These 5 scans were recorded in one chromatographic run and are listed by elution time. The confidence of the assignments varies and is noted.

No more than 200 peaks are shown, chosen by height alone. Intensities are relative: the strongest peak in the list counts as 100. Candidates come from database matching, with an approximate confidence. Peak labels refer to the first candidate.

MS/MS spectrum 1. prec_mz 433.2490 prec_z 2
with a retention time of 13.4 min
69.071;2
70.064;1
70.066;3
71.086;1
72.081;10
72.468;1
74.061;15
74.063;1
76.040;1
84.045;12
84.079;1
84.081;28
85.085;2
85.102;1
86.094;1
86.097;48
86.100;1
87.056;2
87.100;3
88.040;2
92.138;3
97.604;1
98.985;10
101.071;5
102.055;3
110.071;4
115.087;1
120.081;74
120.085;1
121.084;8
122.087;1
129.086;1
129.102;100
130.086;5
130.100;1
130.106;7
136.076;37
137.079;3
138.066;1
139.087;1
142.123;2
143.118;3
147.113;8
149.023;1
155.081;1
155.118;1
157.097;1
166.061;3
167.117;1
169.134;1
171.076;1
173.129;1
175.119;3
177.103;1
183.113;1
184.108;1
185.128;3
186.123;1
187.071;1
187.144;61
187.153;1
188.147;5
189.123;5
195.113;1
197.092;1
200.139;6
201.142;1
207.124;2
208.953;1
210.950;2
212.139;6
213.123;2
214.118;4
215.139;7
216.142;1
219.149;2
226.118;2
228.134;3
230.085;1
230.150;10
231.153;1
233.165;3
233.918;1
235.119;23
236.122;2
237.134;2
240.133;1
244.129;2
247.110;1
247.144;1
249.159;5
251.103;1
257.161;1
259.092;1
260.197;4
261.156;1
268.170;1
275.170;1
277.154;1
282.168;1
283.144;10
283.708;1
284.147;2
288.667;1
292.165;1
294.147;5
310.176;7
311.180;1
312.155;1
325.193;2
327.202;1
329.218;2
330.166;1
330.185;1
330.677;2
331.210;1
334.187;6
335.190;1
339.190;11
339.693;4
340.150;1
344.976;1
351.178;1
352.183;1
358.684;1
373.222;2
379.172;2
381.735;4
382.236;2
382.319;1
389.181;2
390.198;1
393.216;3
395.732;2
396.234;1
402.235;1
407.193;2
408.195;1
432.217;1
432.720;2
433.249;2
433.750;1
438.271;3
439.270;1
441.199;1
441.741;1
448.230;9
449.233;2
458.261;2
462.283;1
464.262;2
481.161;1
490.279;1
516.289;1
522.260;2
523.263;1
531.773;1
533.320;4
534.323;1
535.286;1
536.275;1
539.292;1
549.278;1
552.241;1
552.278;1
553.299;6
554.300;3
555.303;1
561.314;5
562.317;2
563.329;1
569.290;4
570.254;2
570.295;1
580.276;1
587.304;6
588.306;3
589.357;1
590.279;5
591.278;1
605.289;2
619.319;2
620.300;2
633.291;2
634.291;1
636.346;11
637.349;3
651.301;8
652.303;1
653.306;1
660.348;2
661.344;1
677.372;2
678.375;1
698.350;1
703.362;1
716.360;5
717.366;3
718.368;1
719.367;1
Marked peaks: none
Peptide: none found

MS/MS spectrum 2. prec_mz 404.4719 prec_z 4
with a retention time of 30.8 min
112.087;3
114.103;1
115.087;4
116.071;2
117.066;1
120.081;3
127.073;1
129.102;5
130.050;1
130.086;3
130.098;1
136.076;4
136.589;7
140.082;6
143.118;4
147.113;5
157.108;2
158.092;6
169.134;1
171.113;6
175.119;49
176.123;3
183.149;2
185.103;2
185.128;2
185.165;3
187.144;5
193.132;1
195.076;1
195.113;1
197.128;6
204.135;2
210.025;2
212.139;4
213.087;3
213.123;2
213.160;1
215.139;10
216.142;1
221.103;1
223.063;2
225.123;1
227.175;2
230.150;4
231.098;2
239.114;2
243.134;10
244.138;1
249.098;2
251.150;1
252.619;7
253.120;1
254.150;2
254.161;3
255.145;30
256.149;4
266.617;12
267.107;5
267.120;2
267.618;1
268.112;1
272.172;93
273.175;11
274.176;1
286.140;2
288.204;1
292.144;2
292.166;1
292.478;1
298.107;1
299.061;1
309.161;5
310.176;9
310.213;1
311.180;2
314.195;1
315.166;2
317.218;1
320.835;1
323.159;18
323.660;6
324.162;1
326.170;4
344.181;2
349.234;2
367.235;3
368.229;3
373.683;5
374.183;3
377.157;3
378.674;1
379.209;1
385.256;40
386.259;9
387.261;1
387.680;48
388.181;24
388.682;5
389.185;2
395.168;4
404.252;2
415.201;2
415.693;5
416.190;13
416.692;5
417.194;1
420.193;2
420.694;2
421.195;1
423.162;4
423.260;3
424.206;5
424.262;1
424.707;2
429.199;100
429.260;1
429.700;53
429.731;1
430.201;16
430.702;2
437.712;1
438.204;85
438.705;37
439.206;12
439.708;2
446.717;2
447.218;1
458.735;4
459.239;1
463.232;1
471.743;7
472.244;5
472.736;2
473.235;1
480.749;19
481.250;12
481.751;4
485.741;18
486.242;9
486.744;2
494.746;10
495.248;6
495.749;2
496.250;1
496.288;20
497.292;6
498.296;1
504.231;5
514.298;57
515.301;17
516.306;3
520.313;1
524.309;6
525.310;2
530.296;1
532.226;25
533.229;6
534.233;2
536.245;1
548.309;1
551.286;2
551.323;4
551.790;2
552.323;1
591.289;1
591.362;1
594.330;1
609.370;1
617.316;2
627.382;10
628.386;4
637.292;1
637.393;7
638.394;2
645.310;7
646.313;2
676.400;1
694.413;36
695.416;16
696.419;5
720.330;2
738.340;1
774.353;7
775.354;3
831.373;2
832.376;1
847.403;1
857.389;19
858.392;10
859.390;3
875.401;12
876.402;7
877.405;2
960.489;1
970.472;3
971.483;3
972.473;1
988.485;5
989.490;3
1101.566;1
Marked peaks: b7-H2O++ at 429.199, y2+ at 272.172, b7++ at 438.204, y4+ at 514.298, b7-H2O++ M+1 at 429.700, y1+ at 175.119, b6++ at 387.680, y3+ at 385.256, b7++ M+1 at 438.705, y2-NH3+ at 255.145, b4+ at 532.226, b6++ M+1 at 388.181, y4-H2O+ at 496.288, b7-H2O+ at 857.389, b5++ at 323.159, b8-H2O++ at 485.741, y4+ M+1 at 515.301, b7-H2O++ M+2 at 430.201, b4++ at 266.617, b7++ M+2 at 439.206, b7+ at 875.401, y2+ M+1 at 273.175, internal TI at 215.139, b8++ at 494.746, internal LE at 243.134, y5+ at 627.382, b7-H2O+ M+1 at 858.392, b8-H2O++ M+1 at 486.242, y3+ M+1 at 386.259, y2++ at 136.589, b5+ at 645.310, b6+ at 774.353, b7+ M+1 at 876.402, y4-H2O+ M+1 at 497.292, b8++ M+1 at 495.248, b4+ M+1 at 533.229, internal TI-H2O at 197.128, y1-NH3+ at 158.092, b5++ M+1 at 323.660, internal TI-CO at 187.144, b2+ at 267.107, b6++ M+2 at 388.682, a4+ at 504.231, b8+ at 988.485, internal LET-H2O at 326.170, b3+ at 395.168, y5+ M+1 at 628.386, y2-NH3+ M+1 at 256.149, b3-H2O+ at 377.157, b8-H2O+ at 970.472, y2-H2O+ at 254.161, b8+ M+1 at 989.490, y1+ M+1 at 176.123, y4+ M+2 at 516.306, y3-NH3+ at 368.229, Imm-R-NH3 at 112.087, b7-H2O+ M+2 at 859.390, b6+ M+1 at 775.354, internal ET-H2O at 213.087, b8-H2O+ M+1 at 971.483, internal LET at 344.181, b9++ M+1 at 551.790, b8-H2O++ M+2 at 486.744, b2-H2O+ at 249.098, b7++ M+3 at 439.708, b5+ M+1 at 646.313, b8++ M+2 at 495.749, b6++ M+3 at 389.185, b9++ at 551.286, y1-H2O+ at 157.108, a5+ at 617.316, internal ET at 231.098, a2+ at 239.114, b4+ M+2 at 534.233, b7-H2O++ M+3 at 430.702, internal IL at 227.175, b4++ M+1 at 267.120, b7+ M+2 at 877.405, y3++ at 193.132, internal LE-H2O at 225.123, y2+ M+2 at 274.176, b9+ at 1101.566, b5++ M+2 at 324.162, b6-H2O++ at 378.674, y5++ at 314.195, internal TI M+1 at 216.142, b4++ M+2 at 267.618, b8++ M+3 at 496.250, internal HL at 251.150, b2+ M+1 at 268.112, internal QHL at 379.209, y3+ M+2 at 387.261, internal LE M+1 at 244.138, y4-H2O+ M+2 at 498.296, y5-H2O+ at 609.370, a8+ at 960.489, a7+ at 847.403
Peptide: HEQHLETILELPR
Conf.: 0.99
Runners-up: none close
Bond coverage: 11 of 12 | Organism: Tepidanaerobacter acetatoxydans

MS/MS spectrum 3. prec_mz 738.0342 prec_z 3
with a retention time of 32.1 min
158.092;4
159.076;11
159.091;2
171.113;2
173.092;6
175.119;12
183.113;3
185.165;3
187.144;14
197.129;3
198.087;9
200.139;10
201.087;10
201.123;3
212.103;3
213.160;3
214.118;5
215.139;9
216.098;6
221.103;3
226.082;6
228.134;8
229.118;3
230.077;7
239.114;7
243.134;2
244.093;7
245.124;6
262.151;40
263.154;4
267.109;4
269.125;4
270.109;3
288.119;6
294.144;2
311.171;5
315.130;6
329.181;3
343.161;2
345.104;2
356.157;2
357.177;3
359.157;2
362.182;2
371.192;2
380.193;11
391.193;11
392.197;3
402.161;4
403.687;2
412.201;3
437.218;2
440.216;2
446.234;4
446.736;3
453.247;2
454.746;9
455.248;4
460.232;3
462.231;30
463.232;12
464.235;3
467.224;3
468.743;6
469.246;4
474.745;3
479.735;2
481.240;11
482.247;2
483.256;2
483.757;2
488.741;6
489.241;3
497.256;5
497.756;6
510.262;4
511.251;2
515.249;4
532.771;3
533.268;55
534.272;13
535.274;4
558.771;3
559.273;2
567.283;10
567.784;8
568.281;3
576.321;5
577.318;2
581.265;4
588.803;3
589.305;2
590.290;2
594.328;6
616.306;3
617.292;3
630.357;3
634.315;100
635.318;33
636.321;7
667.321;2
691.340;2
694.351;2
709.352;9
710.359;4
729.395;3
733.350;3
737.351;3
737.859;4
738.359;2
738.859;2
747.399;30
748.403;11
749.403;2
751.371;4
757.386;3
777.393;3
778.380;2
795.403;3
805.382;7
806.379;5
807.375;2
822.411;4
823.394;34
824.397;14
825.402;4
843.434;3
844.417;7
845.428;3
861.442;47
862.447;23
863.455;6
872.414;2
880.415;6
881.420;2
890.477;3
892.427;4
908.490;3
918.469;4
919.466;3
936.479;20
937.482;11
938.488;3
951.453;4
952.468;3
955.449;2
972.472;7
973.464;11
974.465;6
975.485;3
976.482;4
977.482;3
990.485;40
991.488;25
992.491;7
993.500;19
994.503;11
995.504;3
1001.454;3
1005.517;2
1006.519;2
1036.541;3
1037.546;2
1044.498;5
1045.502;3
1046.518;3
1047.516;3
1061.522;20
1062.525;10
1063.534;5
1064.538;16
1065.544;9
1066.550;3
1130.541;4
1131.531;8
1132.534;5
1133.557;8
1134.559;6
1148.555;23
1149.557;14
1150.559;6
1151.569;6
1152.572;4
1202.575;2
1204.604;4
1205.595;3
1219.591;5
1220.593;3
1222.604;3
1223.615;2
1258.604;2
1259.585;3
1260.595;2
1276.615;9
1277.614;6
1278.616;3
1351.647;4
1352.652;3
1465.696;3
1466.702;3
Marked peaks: y6+ at 634.315, y5+ at 533.268, y8+ at 861.442, y2+ at 262.151, y9+ at 990.485, b7+ at 823.394, y6+ M+1 at 635.318, y7+ at 747.399, y4+ at 462.231, y9+ M+1 at 991.488, y8+ M+1 at 862.447, y11+ at 1148.555, y10+ at 1061.522, b8+ at 936.479, b9+ at 993.500, b10+ at 1064.538, y11+ M+1 at 1149.557, b7+ M+1 at 824.397, y5+ M+1 at 534.272, y4+ M+1 at 463.232, y1+ at 175.119, y3+ at 391.193, y7+ M+1 at 748.403, b8+ M+1 at 937.482, y9-NH3+ at 973.464, b9+ M+1 at 994.503, b4+ at 481.240, b3+ at 380.193, internal AS at 159.076, internal AE at 201.087, internal NL-CO at 200.139, y10+ M+1 at 1062.525, b11-H2O++ at 567.283, internal GAS-H2O at 198.087, b6+ at 709.352, b10+ M+1 at 1065.544, y13+ at 1276.615, a2+ at 215.139, internal NL at 228.134, y11-NH3+ at 1131.531, b11-H2O+ at 1133.557, b11-H2O++ M+1 at 567.784, y6+ M+2 at 636.321, y9+ M+2 at 992.491, b7-H2O+ at 805.382, internal N[+0.9840]N at 230.077, internal EN at 244.093, internal HT at 239.114, y8-NH3+ at 844.417, y9-H2O+ at 972.472, internal EN-H2O at 226.082, internal SAE at 288.119, b8++ at 468.743, y8+ M+2 at 863.455, b11-H2O+ M+1 at 1134.559, y2-NH3+ at 245.124, b9++ M+1 at 497.756, b5+ at 594.328, internal AEN at 315.130, b9-NH3++ at 488.741, y13+ M+1 at 1277.614, y9-NH3+ M+1 at 974.465, y11+ M+2 at 1150.559, y11+ M+3 at 1151.569, internal TA at 173.092, internal GAS at 216.098, y10-NH3+ at 1044.498, y12+ at 1219.591, b9++ at 497.256, b7-H2O+ M+1 at 806.379, internal NLT-H2O at 311.171, y11-NH3+ M+1 at 1132.534, y10+ M+2 at 1063.534, y1-NH3+ at 158.092, b8-H2O+ at 918.469, y2+ M+1 at 263.154, internal EH at 267.109, b7+ M+2 at 825.402, internal SAEN at 402.161, b9-NH3+ at 976.482, b12-H2O+ at 1204.604, b6+ M+1 at 710.359, y11-H2O+ at 1130.541, y5+ M+2 at 535.274, b13+ at 1351.647, b8++ M+1 at 469.246, b10-H2O+ at 1046.518, y6-H2O+ at 616.306, y12+ M+1 at 1220.593, b8-H2O+ M+1 at 919.466, y4+ M+2 at 464.235, y13-NH3+ at 1259.585, b9+ M+2 at 995.504, internal NLT at 329.181, b7++ at 412.201, b14+ at 1465.696, b9-H2O+ at 975.485, b9-NH3++ M+1 at 489.241, internal HTIN[+0.9840] at 467.224, y8-H2O+ at 843.434, y10-NH3+ M+1 at 1045.502, b10+ M+2 at 1066.550, internal ENL at 357.177, b11-H2O++ M+2 at 568.281, b10-H2O+ M+1 at 1047.516, y8-NH3+ M+1 at 845.428, b10++ at 532.771, b12+ at 1222.604, b13+ M+1 at 1352.652, a10+ at 1036.541, internal IN[+0.9840]-CO at 201.123, y13+ M+2 at 1278.616, b9-NH3+ M+1 at 977.482, b8+ M+2 at 938.488, y6-NH3+ at 617.292, b14++ at 733.350, y7-H2O+ at 729.395, internal SAE-H2O at 270.109, a7+ at 795.403, b14+ M+1 at 1466.702, internal HT-H2O at 221.103, a8+ at 908.490, internal IN[+0.9840] at 229.118, y3+ M+1 at 392.197, b8-NH3++ at 460.232, b2+ at 243.134, b7-NH3++ at 403.687, b7-H2O+ M+2 at 807.375, b12+ M+1 at 1223.615, a4+ at 453.247, a10+ M+1 at 1037.546, b4+ M+1 at 482.247, y13-NH3+ M+1 at 1260.595, b13-H2O++ at 667.321, b6-H2O+ at 691.340, internal IN[+0.9840]N at 343.161, y7+ M+2 at 749.403, internal LG at 171.113, y12-NH3+ at 1202.575, internal ASAE at 359.157, y13-H2O+ at 1258.604, b3-H2O+ at 362.182
Peptide: LEHTIN[+0.9840]NLGASAENLTAAESR
Conf.: 0.95
Runners-up: LEHTINN[+0.9840]LGASAENLTAAESR 0.05
Bond coverage: 19 of 20 | Organism: Thermoclostridium stercorarium

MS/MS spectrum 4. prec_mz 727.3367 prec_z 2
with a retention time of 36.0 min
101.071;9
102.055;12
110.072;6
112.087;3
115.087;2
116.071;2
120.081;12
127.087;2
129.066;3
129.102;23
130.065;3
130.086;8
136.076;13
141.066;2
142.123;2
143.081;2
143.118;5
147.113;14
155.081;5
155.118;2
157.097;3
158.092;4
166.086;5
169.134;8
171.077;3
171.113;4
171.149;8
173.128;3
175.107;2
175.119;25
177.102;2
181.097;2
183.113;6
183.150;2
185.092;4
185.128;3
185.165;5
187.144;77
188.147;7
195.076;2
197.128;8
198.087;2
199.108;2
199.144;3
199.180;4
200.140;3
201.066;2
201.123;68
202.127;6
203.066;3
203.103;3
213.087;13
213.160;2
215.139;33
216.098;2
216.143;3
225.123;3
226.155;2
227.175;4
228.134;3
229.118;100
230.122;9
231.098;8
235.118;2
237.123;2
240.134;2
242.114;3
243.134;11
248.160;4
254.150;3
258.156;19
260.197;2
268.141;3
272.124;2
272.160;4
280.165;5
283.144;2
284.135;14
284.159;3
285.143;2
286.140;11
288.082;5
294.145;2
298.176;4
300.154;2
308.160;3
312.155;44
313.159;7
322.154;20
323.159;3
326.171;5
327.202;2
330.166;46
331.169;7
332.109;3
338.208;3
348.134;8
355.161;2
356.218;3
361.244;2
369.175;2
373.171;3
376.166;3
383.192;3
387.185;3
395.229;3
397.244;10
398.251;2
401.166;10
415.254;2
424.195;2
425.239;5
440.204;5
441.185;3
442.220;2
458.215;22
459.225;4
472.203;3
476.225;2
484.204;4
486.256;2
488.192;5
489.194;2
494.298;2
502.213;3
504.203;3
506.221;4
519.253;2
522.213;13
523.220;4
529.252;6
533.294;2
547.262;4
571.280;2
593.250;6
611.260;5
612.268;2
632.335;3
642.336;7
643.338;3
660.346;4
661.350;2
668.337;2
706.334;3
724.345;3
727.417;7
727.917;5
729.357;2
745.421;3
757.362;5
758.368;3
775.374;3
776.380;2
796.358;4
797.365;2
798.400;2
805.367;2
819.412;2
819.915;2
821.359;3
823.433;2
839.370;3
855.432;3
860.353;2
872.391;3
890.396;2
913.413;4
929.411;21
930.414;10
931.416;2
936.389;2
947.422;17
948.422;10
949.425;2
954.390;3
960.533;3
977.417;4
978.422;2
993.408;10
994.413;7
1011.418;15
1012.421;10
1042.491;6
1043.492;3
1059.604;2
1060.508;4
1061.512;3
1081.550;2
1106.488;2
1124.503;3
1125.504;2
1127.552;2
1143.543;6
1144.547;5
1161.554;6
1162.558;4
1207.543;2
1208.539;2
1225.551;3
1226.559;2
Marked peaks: b2+ at 229.118, a2+ at 201.123, b3+ at 330.166, b3-H2O+ at 312.155, y1+ at 175.119, y2+ at 322.154, y2-CH4SO+ at 258.156, y8-CH4SO+ at 947.422, y8+ at 1011.418, y3-H2O+ at 522.213, Imm-E at 102.055, internal IGD at 286.140, y8-H2O+ at 993.408, y8+ M+1 at 1012.421, internal IGDD at 401.166, y8-CH4SO+ M+1 at 948.422, b2+ M+1 at 230.122, b3-H2O+ M+1 at 313.159, b3+ M+1 at 331.169, y8-H2O+ M+1 at 994.413, y4-H2O+ at 593.250, a2+ M+1 at 202.127, y10-CH4SO+ at 1161.554, b4-H2O+ at 425.239, internal GDD at 288.082, y4+ at 611.260, y1-NH3+ at 158.092, y5-CH4SO+ at 660.346, y10-CH4SO+ M+1 at 1162.558, y4-CH4SO+ at 547.262, internal TIG at 272.160, y9-CH4SO+ at 1060.508, y3-H2O+ M+1 at 523.220, y5+ at 724.345, y6+ at 839.370, y9+ at 1124.503, y6-CH4SO+ at 775.374, y6-H2O+ at 821.359, y10+ at 1225.551, internal TIG-H2O at 254.150, internal TIGD at 387.185, Imm-R-NH3 at 112.087, y2+ M+1 at 323.159, y9-CH4SO+ M+1 at 1061.512, y7+ at 954.390, y3-CH4SO+ at 476.225, y7-CH4SO+ at 890.396, internal DIA at 300.154, y9+ M+1 at 1125.504, y9-H2O+ at 1106.488, y6-CH4SO+ M+1 at 776.380, y10+ M+1 at 1226.559, y4+ M+1 at 612.268, y10-H2O+ at 1207.543, y5-CH4SO+ M+1 at 661.350, y10-H2O+ M+1 at 1208.539, y7-H2O+ at 936.389, y8-CH4SO+ M+2 at 949.425
Peptide: VETIGDDIAW[+31.9898]M[+15.9949]R
Conf.: 0.90
Runners-up: none close
Bond coverage: 9 of 11 | Organism: Acetivibrio thermocellus

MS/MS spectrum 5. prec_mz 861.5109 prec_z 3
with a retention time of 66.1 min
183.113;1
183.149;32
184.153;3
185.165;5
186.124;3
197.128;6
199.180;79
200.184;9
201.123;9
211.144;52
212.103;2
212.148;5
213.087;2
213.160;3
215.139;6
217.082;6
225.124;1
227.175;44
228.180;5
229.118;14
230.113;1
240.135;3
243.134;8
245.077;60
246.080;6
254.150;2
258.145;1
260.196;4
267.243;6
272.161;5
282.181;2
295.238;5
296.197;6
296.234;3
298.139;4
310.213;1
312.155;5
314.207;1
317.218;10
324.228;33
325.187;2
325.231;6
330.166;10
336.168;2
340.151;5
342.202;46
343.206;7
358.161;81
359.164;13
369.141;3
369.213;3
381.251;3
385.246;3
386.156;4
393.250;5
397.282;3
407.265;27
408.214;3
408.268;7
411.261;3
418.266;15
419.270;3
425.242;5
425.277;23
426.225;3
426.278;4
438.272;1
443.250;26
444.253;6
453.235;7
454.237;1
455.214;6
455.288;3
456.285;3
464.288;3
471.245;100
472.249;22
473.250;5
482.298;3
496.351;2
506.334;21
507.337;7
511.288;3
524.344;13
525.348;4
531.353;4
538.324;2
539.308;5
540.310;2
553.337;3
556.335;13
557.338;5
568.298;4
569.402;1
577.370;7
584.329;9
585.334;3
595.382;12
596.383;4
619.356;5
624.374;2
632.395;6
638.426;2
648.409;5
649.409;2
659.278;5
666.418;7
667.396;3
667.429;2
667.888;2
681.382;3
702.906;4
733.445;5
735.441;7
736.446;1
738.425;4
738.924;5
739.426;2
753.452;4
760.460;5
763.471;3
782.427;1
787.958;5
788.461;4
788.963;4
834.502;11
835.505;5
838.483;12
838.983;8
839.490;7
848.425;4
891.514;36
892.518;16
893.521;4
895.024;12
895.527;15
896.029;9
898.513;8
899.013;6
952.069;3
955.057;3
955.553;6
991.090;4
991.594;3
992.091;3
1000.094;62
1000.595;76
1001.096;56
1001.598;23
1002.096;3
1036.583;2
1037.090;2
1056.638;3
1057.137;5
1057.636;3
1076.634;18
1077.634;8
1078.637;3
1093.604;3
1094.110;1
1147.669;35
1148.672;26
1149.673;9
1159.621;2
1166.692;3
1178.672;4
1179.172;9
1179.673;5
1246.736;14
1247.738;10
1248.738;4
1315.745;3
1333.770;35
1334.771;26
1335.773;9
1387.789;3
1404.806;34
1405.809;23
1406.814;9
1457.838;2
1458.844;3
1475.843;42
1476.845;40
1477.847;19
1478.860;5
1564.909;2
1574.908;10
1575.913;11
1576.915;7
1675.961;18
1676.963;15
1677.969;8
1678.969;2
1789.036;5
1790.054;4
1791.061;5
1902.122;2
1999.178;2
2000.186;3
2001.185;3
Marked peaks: b4+ at 471.245, internal IDE at 358.161, a2+ at 199.180, y20++ M+1 at 1000.595, y20++ at 1000.094, internal DE at 245.077, y20++ M+2 at 1001.096, internal IP at 211.144, b3+ at 342.202, b2+ at 227.175, y15+ at 1475.843, y15+ M+1 at 1476.845, y9+ at 891.514, y11+ at 1147.669, y13+ at 1333.770, y14+ at 1404.806, internal IPI at 324.228, internal IP-CO at 183.149, y13+ M+1 at 1334.771, a4+ at 443.250, y11+ M+1 at 1148.672, y14+ M+1 at 1405.809, internal PIIT at 425.277, y20++ M+3 at 1001.598, b4+ M+1 at 472.249, y15+ M+2 at 1477.847, y10+ at 1076.634, y17+ at 1675.961, y9+ M+1 at 892.518, y17+ M+1 at 1676.963, y4+ at 418.266, y18++ M+1 at 895.527, y12+ at 1246.736, internal ID at 229.118, a5+ at 556.335, internal IDE M+1 at 359.164, internal PIITV at 524.344, y18++ at 895.024, y17++ at 838.483, internal PIITVA at 595.382, y16+ M+1 at 1575.913, y3+ at 317.218, y16+ at 1574.908, y12+ M+1 at 1247.738, b5+ at 584.329, y23++ M+1 at 1179.172, y13+ M+2 at 1335.773, y14+ M+2 at 1406.814, y11+ M+2 at 1149.673, y18++ M+2 at 896.029, y4-NH3++ at 201.123, a2+ M+1 at 200.184, y10+ M+1 at 1077.634, internal EI at 243.134, y17+ M+2 at 1677.969, y17++ M+1 at 838.983, b3+ M+1 at 343.206, y17++ M+2 at 839.490, y16+ M+2 at 1576.915, b4-H2O+ at 453.235, internal IT at 215.139, internal DE-CO at 217.082, internal IT-H2O at 197.128, internal DE M+1 at 246.080, y6+ at 632.395, internal IPI M+1 at 325.231, a4+ M+1 at 444.253, internal DEIP at 455.214, y15+ M+3 at 1478.860, y21++ M+1 at 1057.137, y16++ at 787.958, internal IDE-H2O at 340.151, internal TVA at 272.161, y23++ M+2 at 1179.673, a5+ M+1 at 557.338, y18+ at 1789.036, y7+ at 733.445, y18+ M+2 at 1791.061, y15++ M+1 at 738.924, internal IP M+1 at 212.148, b4+ M+2 at 473.250, b2+ M+1 at 228.180, y2+ at 260.196, y12+ M+2 at 1248.738, internal PIITVA M+1 at 596.383, y16++ M+2 at 788.963, y20-H2O++ at 991.090, internal PIIT M+1 at 426.278, y18+ M+1 at 1790.054, y15++ at 738.425, y5+ at 531.353, y9+ M+2 at 893.521, y16++ M+1 at 788.461, y23++ at 1178.672, internal PIITV M+1 at 525.348, y14++ at 702.906, y20-H2O++ M+2 at 992.091, y10+ M+2 at 1078.637, b5+ M+1 at 585.334, internal IP-CO M+1 at 184.153, y15-H2O+ M+1 at 1458.844, y20-H2O++ M+1 at 991.594, y20+ M+2 at 2001.185, y4+ M+1 at 419.270, b6+ at 681.382, internal ASV-H2O at 240.135, y20+ M+1 at 2000.186, y21++ at 1056.638, y14-NH3+ at 1387.789, internal ITVA at 385.246, y21++ M+2 at 1057.636, y20+ at 1999.178, y15++ M+2 at 739.426, internal TVA-H2O at 254.150, y15-H2O+ at 1457.838, y19+ at 1902.122, internal AAS-H2O at 212.103, y17+ M+3 at 1678.969, internal EI-H2O at 225.124, internal AAS at 230.113, b4-H2O+ M+1 at 454.237, a3+ at 314.207, internal ASV at 258.145
Peptide: LIDEIPIITVAASVAK[+57.0215]GTTTITGLK
Conf.: 0.75
Runners-up: none close

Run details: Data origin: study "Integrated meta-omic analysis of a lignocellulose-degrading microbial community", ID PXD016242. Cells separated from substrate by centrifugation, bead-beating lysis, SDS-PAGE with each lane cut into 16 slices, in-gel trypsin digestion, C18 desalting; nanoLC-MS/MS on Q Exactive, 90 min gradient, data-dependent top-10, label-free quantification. Conditions of this sample: organism: SEM1b microbial consortium (Ruminiclostridium thermocellum, Coprothermobacter proteolyticus, Methanothermobacter thermautotrophicus and others); material: cells from culture; medium: spruce cellulose medium; time: 23 h. For digestion, trypsin was used. The instrument was Q Exactive, and the fragmentation method was HCD.